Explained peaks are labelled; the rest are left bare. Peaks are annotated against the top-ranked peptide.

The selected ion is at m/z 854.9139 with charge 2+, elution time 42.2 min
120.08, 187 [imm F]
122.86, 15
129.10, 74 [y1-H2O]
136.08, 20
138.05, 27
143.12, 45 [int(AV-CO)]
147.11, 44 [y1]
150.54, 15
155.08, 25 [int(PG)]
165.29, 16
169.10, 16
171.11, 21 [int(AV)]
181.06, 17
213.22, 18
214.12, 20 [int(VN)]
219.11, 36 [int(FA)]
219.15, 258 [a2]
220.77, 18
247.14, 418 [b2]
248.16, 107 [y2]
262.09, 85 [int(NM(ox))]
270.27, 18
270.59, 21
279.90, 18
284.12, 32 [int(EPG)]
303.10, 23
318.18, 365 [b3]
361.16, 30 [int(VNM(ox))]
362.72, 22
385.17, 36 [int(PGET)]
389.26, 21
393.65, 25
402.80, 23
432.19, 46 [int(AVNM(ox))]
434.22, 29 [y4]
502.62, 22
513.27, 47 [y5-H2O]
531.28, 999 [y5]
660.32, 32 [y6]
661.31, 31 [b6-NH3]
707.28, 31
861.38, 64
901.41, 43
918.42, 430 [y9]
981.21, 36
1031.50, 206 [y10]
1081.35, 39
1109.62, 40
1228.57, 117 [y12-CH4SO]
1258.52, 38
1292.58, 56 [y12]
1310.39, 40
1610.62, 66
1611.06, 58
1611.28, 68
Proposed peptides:
1) VFAVNM(ox)IGNSEPGETK: 99%
Formula: C73H117N19O26S
Mass error: -0.3 ppm
Backbone bonds with an ion: 10 of 15
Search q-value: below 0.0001
Order taken from the database: V1-F2, N5-M6, G8-S10, G13-E14

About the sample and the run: Species of origin: Schistosoma mansoni. Experimental condition: material: esophageal fragment; time: adult, 45 days after mouse infection. Digest: trypsin.